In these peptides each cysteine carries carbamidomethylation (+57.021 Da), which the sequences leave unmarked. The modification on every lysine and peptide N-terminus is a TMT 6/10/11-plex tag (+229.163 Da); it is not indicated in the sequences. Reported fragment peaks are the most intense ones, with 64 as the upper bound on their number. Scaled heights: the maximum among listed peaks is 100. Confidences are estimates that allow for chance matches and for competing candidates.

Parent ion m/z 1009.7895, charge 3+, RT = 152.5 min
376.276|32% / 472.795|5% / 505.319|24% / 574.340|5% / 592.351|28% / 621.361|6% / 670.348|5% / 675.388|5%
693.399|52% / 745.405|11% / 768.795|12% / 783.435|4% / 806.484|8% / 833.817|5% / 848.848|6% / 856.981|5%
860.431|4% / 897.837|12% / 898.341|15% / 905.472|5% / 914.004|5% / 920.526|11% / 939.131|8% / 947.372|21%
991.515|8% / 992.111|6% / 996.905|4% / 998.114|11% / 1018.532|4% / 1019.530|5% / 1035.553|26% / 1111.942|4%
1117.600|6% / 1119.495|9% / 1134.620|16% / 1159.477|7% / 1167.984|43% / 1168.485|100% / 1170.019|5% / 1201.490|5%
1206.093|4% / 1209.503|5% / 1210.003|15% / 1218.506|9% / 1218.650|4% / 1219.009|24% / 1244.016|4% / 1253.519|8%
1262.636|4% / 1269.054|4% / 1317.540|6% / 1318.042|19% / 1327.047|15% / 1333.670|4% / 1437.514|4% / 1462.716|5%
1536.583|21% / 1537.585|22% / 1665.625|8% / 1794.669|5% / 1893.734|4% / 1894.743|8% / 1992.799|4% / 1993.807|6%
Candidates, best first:
1. NSNTVDS[+79.9663]S[+79.9663]ENVEEVVDNLTSEK [98%]
Mods: phosphorylation on S7 and phosphorylation on S8; Mass error: +1.8 ppm; Explained intensity: 42%; Bonds covered: 14 of 21; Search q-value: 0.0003; Order not shown by the fragments: N1-V5, S7-N10
Annotation:
376.276 → y1
505.319 → y2
574.340 → y3-H2O
592.351 → y3
675.388 → y4-H2O
693.399 → y4
745.405 → b5
806.484 → y5
860.431 → b6
920.526 → y6
1018.532 → y7-NH3
1019.530 → y7-NH3 iso1
1035.553 → y7
1117.600 → y8-NH3
1134.620 → y8
1437.514 → b10
1536.583 → b11
1537.585 → b11 iso1
1665.625 → b12
1794.669 → b13
1893.734 → b14
1894.743 → b14 iso1
1992.799 → b15
1993.807 → b15 iso1

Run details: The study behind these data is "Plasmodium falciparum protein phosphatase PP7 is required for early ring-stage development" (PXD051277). The specimen is from Plasmodium falciparum 3D7. Saponin-lysed schizont pellets, urea lysis, LysC/trypsin digestion, TMT10plex labelling and pooling, SMOAC (TiO2 then Fe-NTA) phosphopeptide enrichment, basic reversed-phase fractionation; Orbitrap Eclipse with HCD MS2 or SPS-MS3 acquisition. Conditions of this sample: strain: 3D7 DiCre PP7-HA:loxP; material: schizonts (saponin-lysed parasite pellet); medium: RPMI 1640 with Albumax II in human erythrocytes; extract: SMOAC phosphopeptide enrichment, basic reversed-phase fractionation; tmt channels: vehicle (DMSO) vs rapamycin-induced PP7 disruption, 5 each; fraction: fraction 4. The protease used was trypsin. The spectra come from Orbitrap Eclipse, and fragmentation was by CID.